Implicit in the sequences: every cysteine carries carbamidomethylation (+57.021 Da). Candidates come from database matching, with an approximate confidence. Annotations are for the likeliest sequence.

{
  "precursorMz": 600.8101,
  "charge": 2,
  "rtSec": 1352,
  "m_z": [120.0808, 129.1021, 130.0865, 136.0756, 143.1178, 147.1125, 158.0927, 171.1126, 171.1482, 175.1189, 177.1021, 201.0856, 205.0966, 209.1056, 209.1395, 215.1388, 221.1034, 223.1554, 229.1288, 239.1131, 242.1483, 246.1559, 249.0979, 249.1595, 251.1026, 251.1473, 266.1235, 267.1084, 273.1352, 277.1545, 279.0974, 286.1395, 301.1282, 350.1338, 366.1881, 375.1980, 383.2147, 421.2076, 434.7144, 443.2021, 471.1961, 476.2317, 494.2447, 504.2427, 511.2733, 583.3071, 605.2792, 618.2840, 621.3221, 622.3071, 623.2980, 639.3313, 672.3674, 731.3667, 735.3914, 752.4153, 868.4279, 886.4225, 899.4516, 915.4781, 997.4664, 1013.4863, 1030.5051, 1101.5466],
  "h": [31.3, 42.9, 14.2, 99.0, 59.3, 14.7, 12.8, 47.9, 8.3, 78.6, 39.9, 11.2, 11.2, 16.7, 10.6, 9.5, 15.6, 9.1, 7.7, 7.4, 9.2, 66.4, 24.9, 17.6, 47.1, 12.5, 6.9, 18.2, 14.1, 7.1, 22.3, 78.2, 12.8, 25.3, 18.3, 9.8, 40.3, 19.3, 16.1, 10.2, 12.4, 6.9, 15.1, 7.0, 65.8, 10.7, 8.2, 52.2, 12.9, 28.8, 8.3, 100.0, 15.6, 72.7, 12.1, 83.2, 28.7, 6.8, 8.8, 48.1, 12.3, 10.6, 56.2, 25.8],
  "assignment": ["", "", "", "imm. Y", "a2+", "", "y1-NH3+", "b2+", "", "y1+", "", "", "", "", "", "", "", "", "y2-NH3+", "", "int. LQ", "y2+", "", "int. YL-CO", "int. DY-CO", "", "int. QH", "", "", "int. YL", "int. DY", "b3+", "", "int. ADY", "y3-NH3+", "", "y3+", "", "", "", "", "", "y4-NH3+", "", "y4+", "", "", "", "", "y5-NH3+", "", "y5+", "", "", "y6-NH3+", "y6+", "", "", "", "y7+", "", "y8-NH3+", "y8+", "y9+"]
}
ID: VADYLQQHAR (99%)
Calculated mass: 1199.6047 Da; Explained intensity: 63%; Protein: Ribonuclease (PMI3639, B4EX38); Protein positions: 67-76; Taxon: Proteus mirabilis
Probably mixed in: GFEHLNEEAR, 2+, precursor 601.28. Ions: 205.0966 b2+, 375.1980 y3+, 471.1961 b4+, 504.2427 y4+, 618.2840 y5+, 731.3667 y6+, 868.4279 y7+, 997.4664 y8+

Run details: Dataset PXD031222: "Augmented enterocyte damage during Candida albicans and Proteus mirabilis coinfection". The study's record names Candida albicans and Proteus mirabilis HI4320. The sample: strain: HI4320; medium: KBM cell culture medium; treatment: none (unconditioned medium); time: 5 h. Cleavage enzyme: trypsin. What were the spectra measured on? Q Exactive HF.